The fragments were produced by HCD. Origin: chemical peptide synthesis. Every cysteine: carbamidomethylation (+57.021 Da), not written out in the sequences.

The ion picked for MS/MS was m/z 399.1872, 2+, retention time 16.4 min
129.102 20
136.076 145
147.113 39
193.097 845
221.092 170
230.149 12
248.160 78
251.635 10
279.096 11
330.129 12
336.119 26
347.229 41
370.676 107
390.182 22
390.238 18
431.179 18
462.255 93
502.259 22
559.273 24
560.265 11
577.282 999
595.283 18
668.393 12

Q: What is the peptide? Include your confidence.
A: GYDDVTK
Probability: 0.99
Other contenders: none

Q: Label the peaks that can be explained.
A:
129.10 → y1-H2O+
136.08 → imm(Y)
147.11 → y1+
193.10 → a2+
221.09 → b2+
230.15 → y2-H2O+
248.16 → y2+
279.10 → int. YD
330.13 → int. DDV
336.12 → b3+
347.23 → y3+
370.68 → y6++
390.18 → precursor-H2O++
431.18 → int. DDVT
462.26 → y4+
559.27 → y5-H2O+
577.28 → y5+

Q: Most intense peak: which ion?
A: Peak m/z 577.282 -> y5+: the last 5 residues (DDVTK), charge 1+.

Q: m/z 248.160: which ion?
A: The peak at m/z 248.160 belongs to y2+, i.e. the last 2 residues (TK), charge 1+.